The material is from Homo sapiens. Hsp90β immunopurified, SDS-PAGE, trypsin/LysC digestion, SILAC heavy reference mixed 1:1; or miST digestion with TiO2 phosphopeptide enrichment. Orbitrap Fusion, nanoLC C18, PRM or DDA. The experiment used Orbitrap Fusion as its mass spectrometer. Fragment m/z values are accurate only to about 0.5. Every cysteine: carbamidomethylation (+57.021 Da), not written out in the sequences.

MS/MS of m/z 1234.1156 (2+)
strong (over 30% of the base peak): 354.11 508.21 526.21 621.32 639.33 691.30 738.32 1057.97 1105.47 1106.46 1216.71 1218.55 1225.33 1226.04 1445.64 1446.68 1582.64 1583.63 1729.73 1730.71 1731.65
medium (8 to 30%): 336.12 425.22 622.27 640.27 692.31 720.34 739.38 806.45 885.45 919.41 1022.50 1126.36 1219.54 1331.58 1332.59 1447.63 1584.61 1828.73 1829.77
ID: ESHATLVFHNLLGEIDQQYSR(+10) - 99%
Share of listed intensity explained: 93%
Organism: Homo sapiens
Peak assignments: b3-H2O (336.12) | b3 (354.11) | b4 (425.22) | b5-H2O (508.21) | b5 (526.21) | b6-H2O (621.32) | b6-H2O iso1 (622.27) | b6 (639.33) | b6 iso1 (640.27) | y5 (691.30) | y5 iso1 (692.31) | b7-H2O (720.34) | b7 (738.32) | b7 iso1 (739.38) | y6 (806.45) | b8 (885.45) | y7 (919.41) | b9 (1022.50) | y18++ (1057.97) | y9 (1105.47) | y9 iso1 (1106.46) | y19++ (1126.36) | y10 (1218.55) | y10 iso1 (1219.54) | p-H2O++ (1225.33) | p-NH3++ (1226.04) | y11 (1331.58) | y11 iso1 (1332.59) | y12 (1445.64) | y12 iso1 (1446.68) | y13 (1582.64) | y13 iso1 (1583.63) | y14 (1729.73) | y14 iso1 (1730.71) | y15 (1828.73) | y15 iso1 (1829.77)